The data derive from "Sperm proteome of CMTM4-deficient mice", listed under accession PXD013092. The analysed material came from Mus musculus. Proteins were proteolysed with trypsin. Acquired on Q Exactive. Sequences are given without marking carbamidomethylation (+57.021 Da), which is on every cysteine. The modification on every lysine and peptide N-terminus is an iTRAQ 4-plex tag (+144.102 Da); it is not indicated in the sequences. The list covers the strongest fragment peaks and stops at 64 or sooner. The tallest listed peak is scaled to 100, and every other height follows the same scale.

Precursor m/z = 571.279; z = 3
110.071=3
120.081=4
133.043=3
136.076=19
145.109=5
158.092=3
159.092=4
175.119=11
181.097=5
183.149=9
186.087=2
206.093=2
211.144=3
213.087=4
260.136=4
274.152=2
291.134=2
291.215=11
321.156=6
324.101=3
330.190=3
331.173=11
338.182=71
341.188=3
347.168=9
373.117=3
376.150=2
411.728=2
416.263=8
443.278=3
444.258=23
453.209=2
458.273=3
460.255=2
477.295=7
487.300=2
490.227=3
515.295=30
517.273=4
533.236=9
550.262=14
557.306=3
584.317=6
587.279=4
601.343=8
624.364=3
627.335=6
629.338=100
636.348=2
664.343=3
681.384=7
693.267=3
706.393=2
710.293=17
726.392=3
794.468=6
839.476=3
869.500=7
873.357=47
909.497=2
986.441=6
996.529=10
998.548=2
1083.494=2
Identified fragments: immonium C(cam) 133.04, immonium Y 136.08, whole tag 145.11, y1-NH3 158.09, y1 175.12, int. PL-CO 183.15, int. AN 186.09, int. PL 211.14, int. PD 213.09, b1 260.14, y2-NH3 321.16, int. YC 324.10, b2 331.17, y2 338.18, int. CPD 373.12, int. PDY 376.15, a3 416.26, b3 444.26, y3 453.21, a4 487.30, b4 515.30, y4-NH3 533.24, y4 550.26, a5 601.34, b5 629.34, y5-NH3 693.27, y5 710.29, b6 726.39, b7 839.48, y6 873.36, y7 986.44, y8 1083.49
Top candidate: N(+0.98)ALANPLYCPDYR (prob. 0.99)
Calculated mass: 1710.8157 Da; Share of listed intensity explained: 76%; Cleavages seen: 12 of 12; Species: Mus musculus; Order not fixed by the main ion series: none